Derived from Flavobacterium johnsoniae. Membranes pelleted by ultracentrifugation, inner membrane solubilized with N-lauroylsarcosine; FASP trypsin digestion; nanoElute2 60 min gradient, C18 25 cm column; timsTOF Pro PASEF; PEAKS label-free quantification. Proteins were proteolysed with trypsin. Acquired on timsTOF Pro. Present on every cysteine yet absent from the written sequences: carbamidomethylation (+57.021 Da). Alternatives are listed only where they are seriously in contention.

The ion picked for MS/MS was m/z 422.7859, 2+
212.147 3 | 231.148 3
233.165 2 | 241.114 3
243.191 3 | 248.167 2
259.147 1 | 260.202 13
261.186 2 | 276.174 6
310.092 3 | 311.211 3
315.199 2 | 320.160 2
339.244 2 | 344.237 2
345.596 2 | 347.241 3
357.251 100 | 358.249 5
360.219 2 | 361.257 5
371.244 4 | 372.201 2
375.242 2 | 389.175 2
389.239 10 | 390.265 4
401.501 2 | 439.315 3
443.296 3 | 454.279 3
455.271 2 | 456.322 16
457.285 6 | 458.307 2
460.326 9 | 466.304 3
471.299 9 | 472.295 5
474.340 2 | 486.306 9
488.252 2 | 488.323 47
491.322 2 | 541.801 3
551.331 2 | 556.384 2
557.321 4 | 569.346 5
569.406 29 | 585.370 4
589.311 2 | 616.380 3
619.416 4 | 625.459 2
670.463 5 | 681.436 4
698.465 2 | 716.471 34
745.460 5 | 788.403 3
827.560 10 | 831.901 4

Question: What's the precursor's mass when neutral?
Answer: First m/z − 1.00728, then × 2: 843.557 Da.

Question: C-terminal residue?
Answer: That is lysine (K).

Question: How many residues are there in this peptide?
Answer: The peptide is 7 residues long.

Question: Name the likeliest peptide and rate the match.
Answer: KFIVPLK - 99%

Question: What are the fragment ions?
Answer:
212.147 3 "?" | 231.148 3 "?"
233.165 2 "?" | 241.114 3 "?"
243.191 3 "?" | 248.167 2 "?"
259.147 1 "b2-NH3" | 260.202 13 "y2"
261.186 2 "?" | 276.174 6 "b2"
310.092 3 "?" | 311.211 3 "?"
315.199 2 "?" | 320.160 2 "?"
339.244 2 "y3-H2O" | 344.237 2 "?"
345.596 2 "?" | 347.241 3 "?"
357.251 100 "y3" | 358.249 5 "?"
360.219 2 "?" | 361.257 5 "a3"
371.244 4 "b3-H2O" | 372.201 2 "?"
375.242 2 "?" | 389.175 2 "?"
389.239 10 "?" | 390.265 4 "?"
401.501 2 "?" | 439.315 3 "?"
443.296 3 "?" | 454.279 3 "?"
455.271 2 "?" | 456.322 16 "y4"
457.285 6 "int(FIVP)" | 458.307 2 "?"
460.326 9 "?" | 466.304 3 "?"
471.299 9 "b4-NH3" | 472.295 5 "?"
474.340 2 "?" | 486.306 9 "?"
488.252 2 "?" | 488.323 47 "b4"
491.322 2 "?" | 541.801 3 "?"
551.331 2 "?" | 556.384 2 "?"
557.321 4 "?" | 569.346 5 "?"
569.406 29 "y5" | 585.370 4 "b5"
589.311 2 "?" | 616.380 3 "?"
619.416 4 "?" | 625.459 2 "?"
670.463 5 "?" | 681.436 4 "b6-NH3"
698.465 2 "b6" | 716.471 34 "y6"
745.460 5 "?" | 788.403 3 "?"
827.560 10 "?" | 831.901 4 "?"

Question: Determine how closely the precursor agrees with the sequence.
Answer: Taking 422.7864 as the calculated m/z, the error equals -1.1 ppm.

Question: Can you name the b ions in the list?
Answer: b2, b4, b5 and b6.

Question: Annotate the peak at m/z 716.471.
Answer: For m/z 716.471, the assignment is y6: the last 6 residues (FIVPLK), charge 1+.

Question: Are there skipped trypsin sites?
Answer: 1 in total, after K1.